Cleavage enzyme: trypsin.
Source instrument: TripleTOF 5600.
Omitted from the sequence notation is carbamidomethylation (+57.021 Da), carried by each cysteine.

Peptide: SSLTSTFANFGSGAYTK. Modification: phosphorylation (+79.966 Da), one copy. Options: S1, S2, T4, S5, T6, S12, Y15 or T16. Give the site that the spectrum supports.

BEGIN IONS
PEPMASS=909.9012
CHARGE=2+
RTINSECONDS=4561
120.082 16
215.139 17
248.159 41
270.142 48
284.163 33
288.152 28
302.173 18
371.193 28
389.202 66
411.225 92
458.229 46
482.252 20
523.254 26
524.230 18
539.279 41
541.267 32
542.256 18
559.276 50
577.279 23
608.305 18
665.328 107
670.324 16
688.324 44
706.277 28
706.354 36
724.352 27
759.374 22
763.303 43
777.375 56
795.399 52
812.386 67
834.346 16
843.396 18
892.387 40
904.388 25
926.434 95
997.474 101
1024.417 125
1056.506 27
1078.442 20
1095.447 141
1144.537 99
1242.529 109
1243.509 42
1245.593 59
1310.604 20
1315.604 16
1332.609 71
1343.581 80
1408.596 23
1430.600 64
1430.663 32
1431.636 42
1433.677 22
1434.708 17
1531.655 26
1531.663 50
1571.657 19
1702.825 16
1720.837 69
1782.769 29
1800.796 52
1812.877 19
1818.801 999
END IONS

Modification site S12, peptide SSLTSTFANFGS(ph)GAYTK. Placement on S12 fits y3 at 411.225, y5 at 539.279 and b14 at 1408.596; placement on Y15 does not. Checked against y2 at 248.159, y3 at 411.225 and y5 at 539.279: S12 fits, no fit for T16. For y9 at 1024.417, y10 at 1095.447 and y11 at 1242.529, S12 gives a match and placement on T6 gives none.

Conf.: 99%
What each peak is:
248.16 → y2
411.23 → y3
482.25 → y4
539.28 → y5
706.28 → y6
763.30 → y7
1024.42 → y9
1095.45 → y10
1242.53 → y11
1343.58 → y12
1430.60 → y13
1531.66 → y14
288.15 → b3
389.20 → b4
577.28 → b6
724.35 → b7
795.40 → b8
1056.51 → b10
1408.60 → b14
1571.66 → b15
608.31 → y6-98
665.33 → y7-98
812.39 → y8-98
926.43 → y9-98
997.47 → y10-98
1078.44 → y10-17
1144.54 → y11-98
1245.59 → y12-98
1332.61 → y13-98
1433.68 → y14-98
270.14 → b3-18
371.19 → b4-18
458.23 → b5-18
559.28 → b6-18
706.35 → b7-18
777.38 → b8-18
892.39 → b9-17
1310.60 → b14-98
1818.80 → precursor
215.14 → int(LT)
284.16 → int(SLT-18)
302.17 → int(SLT)
120.08 → immonium F